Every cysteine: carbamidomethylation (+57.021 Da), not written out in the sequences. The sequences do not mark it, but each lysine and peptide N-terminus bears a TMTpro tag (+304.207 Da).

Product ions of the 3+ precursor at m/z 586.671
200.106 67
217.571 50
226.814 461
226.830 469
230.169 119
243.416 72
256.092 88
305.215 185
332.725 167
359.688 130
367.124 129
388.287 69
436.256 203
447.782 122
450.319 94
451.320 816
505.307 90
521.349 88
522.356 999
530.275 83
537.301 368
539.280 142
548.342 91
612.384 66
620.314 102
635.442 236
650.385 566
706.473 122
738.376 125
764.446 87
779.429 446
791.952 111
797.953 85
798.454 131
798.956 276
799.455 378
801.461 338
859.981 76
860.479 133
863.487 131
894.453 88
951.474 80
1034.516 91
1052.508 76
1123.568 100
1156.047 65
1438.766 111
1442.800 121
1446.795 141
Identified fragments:
451.32,y1
522.36,y2
635.44,y3
706.47,y4
436.26,b1
537.30,b2
650.39,b3
779.43,b4
894.45,b5
951.47,b6
1052.51,b7
1123.57,b8
1034.52,b7-H2O
305.22,whole tag
Putative IDs: {"MTIEDGTALAK": "secure, 99%"}
Mods: only the fixed ones | Matched intensity: 47% | Bond coverage: 10 of 10 | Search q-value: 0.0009 | Source protein: DUF4013 domain-containing protein (B9G79_17190, A0A1Z3NCH3) | Protein positions: 131-141 | Organism: Bdellovibrio bacteriovorus

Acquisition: The sample was sourced from Bdellovibrio bacteriovorus HD100. Sample details: strain: HD100 and K-12 MG1655; material: cell pellet; genotype: wild type; medium: Ca/HEPES buffer. Digestion was done with trypsin. Instrument used: Orbitrap Fusion Lumos.